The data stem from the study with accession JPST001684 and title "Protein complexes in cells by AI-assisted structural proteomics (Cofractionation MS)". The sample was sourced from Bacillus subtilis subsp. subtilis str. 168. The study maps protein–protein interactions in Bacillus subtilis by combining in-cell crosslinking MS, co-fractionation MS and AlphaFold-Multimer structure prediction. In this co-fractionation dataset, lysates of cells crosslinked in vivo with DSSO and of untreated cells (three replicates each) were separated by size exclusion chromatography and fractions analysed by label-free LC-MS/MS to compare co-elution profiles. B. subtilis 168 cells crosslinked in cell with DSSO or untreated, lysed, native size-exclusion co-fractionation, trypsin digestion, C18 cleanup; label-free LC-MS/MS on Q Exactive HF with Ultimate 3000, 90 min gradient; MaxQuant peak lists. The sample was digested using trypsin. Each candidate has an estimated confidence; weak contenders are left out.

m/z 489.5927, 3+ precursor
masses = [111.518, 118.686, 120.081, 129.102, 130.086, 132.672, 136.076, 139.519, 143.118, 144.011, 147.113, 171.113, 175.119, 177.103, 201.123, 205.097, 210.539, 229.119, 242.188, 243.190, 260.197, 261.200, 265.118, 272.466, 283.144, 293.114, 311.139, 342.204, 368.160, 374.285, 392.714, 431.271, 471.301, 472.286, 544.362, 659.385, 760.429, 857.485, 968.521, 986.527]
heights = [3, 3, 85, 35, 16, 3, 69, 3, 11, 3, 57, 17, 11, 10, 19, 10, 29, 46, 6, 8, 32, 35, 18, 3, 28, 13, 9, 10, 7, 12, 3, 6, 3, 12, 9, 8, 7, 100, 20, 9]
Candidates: {"LGFYEPTDIQKR": 0.99}
Modified residues: none | Elemental formula: C67H103N17O20 | Precursor error: -0.2 ppm | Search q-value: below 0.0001 | Protein: DEAD-box ATP-dependent RNA helicase CshB (cshB, P54475) | Species: Bacillus subtilis | Neutral mass: 1465.756 Da
What each peak is:
mz,ion
120.081,immonium F
136.076,immonium Y
143.118,a2
171.113,b2
175.119,y1
177.103,internal GF-CO
201.123,internal DI-CO
205.097,internal GF
229.119,internal DI
265.118,internal YE-CO
283.144,internal FY-CO
293.114,internal YE
311.139,internal FY
368.160,internal GFY
431.271,y3
544.362,y4
659.385,y5
760.429,y6
857.485,y7
968.521,y8-H2O
986.527,y8